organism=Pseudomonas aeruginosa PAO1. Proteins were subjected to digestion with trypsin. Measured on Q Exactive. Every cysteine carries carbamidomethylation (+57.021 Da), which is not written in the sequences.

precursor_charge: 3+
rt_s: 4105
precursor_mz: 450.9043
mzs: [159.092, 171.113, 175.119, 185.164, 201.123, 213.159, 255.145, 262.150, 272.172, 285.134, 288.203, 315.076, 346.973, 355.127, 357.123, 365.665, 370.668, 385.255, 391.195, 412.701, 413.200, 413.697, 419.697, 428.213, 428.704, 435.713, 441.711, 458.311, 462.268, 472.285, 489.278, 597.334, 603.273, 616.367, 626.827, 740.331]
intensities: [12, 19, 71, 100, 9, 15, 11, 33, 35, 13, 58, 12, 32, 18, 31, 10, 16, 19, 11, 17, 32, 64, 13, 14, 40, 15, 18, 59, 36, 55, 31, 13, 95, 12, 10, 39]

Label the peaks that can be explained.
y1 +R (175.119), y2 +S (262.150), y3 +E (391.195), y5 +PD (603.273), y6 +H (740.331), y6 2+ (370.668), b2 +VI (213.159), a2 (185.164)

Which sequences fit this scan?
{"VIAVLDHPDESR": 0.99}

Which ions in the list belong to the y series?
y1, y2, y3, y5 and y6.